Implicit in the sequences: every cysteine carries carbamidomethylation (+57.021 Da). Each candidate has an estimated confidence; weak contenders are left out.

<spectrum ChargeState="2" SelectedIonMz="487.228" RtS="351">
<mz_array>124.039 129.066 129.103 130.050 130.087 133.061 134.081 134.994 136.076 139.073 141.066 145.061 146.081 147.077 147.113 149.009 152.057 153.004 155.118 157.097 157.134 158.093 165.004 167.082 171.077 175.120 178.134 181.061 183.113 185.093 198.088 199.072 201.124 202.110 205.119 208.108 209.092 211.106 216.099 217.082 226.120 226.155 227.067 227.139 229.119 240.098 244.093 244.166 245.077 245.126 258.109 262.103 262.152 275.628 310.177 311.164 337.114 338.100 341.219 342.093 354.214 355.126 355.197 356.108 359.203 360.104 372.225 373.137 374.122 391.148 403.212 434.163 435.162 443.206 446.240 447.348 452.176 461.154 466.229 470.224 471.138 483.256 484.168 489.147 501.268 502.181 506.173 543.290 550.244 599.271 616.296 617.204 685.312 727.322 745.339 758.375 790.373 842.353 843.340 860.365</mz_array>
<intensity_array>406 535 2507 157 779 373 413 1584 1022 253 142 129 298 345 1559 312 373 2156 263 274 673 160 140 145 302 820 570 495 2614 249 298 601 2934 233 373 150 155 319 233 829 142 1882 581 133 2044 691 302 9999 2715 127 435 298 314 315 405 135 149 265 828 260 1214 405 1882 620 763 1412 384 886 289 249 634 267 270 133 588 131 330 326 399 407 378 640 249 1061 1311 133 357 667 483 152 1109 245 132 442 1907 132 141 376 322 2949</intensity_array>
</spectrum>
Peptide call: LDEDEQPK
Confidence in the match: near certain, 99%
Not ruled out: none
Modifications: none
Theoretical neutral mass: 972.4400 Da
Intensity explained: 62%
Cleavages seen: 7 of 7
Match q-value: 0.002
Measured neutral mass: 972.441 Da
Order not shown by the fragments: none
Ions assigned: y1-H2O at 129.10, y1-NH3 at 130.09, y1 at 147.11, a2 at 201.12, b2-H2O at 211.11, int. DE-CO at 217.08, int. QP at 226.12, y2-H2O at 226.16, int. DE-H2O at 227.07, y2-NH3 at 227.14, b2 at 229.12, int. EQ-H2O at 240.10, y2 at 244.17, int. DE at 245.08, int. EQ at 258.11, int. DED-H2O at 342.09, y3-H2O at 354.21, int. DEQ-H2O at 355.13, y3-NH3 at 355.20, int. EDE-H2O at 356.11, int. DED at 360.10, y3 at 372.23, int. DEQ at 373.14, int. EDE at 374.12, y4-H2O at 483.26, int. DEDE at 489.15, y4 at 501.27, int. EDEQ at 502.18, y5-NH3 at 599.27, y5 at 616.30, y6-H2O at 727.32, y6 at 745.34, y7-H2O at 842.35, y7-NH3 at 843.34, y7 at 860.37

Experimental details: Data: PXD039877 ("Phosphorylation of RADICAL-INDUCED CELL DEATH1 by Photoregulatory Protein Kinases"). Organism(s): Arabidopsis thaliana. In vitro kinase assay with GST-RCD1 and GST-PPKs; SDS-PAGE, in-gel trypsin digestion, TiO2 phosphopeptide enrichment. Recorded for this sample: material: recombinant GST-RCD1 protein; treatment: in vitro kinase assay with GST-PPK2; extract: TiO2 phosphopeptide enrichment. Proteins were digested with trypsin. Setup: Q Exactive HF, HCD.